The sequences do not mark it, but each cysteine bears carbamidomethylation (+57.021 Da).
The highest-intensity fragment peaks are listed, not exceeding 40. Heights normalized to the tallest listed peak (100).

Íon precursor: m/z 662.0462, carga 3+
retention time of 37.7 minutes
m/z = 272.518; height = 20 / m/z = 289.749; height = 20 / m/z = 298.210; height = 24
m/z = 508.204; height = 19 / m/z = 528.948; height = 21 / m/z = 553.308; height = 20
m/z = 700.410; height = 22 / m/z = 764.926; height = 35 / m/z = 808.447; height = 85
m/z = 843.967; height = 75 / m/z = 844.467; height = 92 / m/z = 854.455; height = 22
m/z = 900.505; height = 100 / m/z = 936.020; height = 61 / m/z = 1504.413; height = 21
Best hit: LALASEEARPALLVDFLR
ID confidence: probable, 90%
PTMs: none; Intensity explained: 78%; Backbone bonds with an ion: 6 of 17; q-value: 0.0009; Observed mass: 1983.117 Da; Order taken from the database: E7-R18
Fragment ions: 298.210 b(3); 700.410 y(12) 2+; 764.926 y(13) 2+; 808.447 y(14) 2+; 843.967 y(15) 2+; 844.467 y(15) 2+ 13C; 900.505 y(16) 2+; 936.020 y(17) 2+

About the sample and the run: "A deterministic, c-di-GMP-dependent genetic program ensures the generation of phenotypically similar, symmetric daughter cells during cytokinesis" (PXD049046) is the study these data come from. Species of origin: Myxococcus xanthus. Recorded for this sample: material: cells; treatment: biotin 100 µM and cephalexin 35 µg/ml; time: 4 h; medium: 1% CTT liquid medium; extract: streptavidin enrichment of biotinylated proteins, on-bead tryptic digest. Proteins were digested with trypsin. Recorded with HCD fragmentation (instrument: Orbitrap Exploris 480).